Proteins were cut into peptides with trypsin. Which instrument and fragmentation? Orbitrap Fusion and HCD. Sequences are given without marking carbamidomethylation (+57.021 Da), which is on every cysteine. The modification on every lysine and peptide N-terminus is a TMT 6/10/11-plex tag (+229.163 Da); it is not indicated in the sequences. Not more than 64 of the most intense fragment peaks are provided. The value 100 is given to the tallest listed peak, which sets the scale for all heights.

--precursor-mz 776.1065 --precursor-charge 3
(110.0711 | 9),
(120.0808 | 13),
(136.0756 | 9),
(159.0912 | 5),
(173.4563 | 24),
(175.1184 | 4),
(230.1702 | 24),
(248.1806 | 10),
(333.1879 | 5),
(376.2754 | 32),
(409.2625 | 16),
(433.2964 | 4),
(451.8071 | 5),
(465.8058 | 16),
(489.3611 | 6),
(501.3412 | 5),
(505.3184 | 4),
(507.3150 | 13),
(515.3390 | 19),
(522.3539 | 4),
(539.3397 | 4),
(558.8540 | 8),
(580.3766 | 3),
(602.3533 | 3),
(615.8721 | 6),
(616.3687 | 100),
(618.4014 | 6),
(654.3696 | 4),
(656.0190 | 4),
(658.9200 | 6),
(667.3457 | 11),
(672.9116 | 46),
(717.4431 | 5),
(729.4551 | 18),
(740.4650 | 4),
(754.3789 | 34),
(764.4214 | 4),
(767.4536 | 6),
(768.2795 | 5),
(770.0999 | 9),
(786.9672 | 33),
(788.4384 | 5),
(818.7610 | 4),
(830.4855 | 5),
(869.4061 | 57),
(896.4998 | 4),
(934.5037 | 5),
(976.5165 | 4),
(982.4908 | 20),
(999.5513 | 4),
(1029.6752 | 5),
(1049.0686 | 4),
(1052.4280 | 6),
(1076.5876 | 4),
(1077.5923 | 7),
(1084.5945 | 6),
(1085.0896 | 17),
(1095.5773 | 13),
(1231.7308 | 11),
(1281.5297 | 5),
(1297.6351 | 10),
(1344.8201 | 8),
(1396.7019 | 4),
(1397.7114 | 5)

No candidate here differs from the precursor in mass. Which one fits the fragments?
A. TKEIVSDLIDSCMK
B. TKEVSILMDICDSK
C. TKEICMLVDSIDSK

A

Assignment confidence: 99%
Identified fragments:
b7^2+	616.37
y5	869.41
b8^2+	672.91
y4	754.38
b10^2+	786.97
y1	376.28
whole tag	230.17
y6	982.49
b5^2+	515.34
b9^2+	729.46
b4^2+	465.81
b3^2+	409.26
y7	1095.58
y2	507.32
y3	667.35
b7	1231.73
y9	1297.64
prec-H2O^3+	770.10
b8	1344.82
b6^2+	558.85
b11^2+	830.49
y10 iso1	1397.71
b5	1029.68
y10	1396.70